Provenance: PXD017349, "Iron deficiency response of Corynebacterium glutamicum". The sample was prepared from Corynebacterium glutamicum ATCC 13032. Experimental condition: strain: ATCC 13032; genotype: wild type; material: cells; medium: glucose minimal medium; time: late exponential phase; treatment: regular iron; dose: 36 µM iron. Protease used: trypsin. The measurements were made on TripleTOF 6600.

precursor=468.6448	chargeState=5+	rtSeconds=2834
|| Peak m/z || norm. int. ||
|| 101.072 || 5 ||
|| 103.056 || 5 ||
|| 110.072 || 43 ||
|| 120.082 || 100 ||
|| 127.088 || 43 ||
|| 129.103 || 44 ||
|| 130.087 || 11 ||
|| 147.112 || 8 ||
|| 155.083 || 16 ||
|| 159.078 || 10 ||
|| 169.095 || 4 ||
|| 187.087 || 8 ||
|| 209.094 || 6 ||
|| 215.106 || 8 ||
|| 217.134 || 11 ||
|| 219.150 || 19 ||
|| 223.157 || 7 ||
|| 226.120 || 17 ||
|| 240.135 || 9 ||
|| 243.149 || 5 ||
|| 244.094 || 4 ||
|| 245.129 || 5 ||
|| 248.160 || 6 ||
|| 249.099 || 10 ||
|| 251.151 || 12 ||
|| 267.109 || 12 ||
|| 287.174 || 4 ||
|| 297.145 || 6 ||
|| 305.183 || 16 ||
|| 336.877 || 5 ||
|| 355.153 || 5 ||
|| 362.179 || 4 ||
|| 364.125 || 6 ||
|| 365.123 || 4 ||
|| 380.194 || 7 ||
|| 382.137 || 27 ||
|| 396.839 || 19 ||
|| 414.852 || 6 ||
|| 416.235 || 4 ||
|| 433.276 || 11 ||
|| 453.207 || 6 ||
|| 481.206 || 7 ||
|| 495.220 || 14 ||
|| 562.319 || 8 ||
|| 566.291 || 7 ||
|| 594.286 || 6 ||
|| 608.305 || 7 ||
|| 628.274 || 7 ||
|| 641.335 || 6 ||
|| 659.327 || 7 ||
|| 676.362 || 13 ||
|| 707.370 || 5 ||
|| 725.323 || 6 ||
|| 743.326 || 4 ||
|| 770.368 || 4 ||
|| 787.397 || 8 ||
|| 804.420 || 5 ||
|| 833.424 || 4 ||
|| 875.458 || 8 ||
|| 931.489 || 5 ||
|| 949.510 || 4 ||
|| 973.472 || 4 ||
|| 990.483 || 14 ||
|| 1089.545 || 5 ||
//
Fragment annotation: 147.112 [y1 +K], 248.160 [y2 +T], 305.183 [y3 +G], 433.276 [y4 +K], 562.319 [y5 +E], 676.362 [y6 +N], 804.420 [y7 +Q], 875.458 [y8 +A], 990.483 [y9 +D], 1089.545 [y10 +V], 155.083 [b2 +GP], 129.103 [y1-H2O], 130.087 [y1-NH3], 287.174 [y3-H2O], 787.397 [y7-NH3], 127.088 [a2], 159.078 [internal GT], 217.134 [internal PF-CO], 223.157 [internal HL-CO], 244.094 [internal NE], 245.129 [internal PF], 249.099 [internal EH-H2O], 251.151 [internal HL], 267.109 [internal EH], 362.179 [internal EHL-H2O], 364.125 [internal DEH-H2O], 380.194 [internal EHL], 382.137 [internal DEH], 481.206 [internal VDEH], 495.220 [internal DEHL], 725.323 [internal PFVDEH], 101.072 [immonium Q], 110.072 [immonium H], 120.082 [immonium F]
Candidates, best first:
#1 GPFVDEHLLNKVDAQNEKGTK	0.99
PTMs: none | Chemical formula: C102H163N29O34 | Calculated monoisotopic mass: 2338.1917 Da | Mass error: -1.8 ppm | Explained intensity: 71% | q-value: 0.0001 | Protein match: Small ribosomal subunit protein uS19 (rpsS, P66482) | Measured neutral mass: 2338.188 Da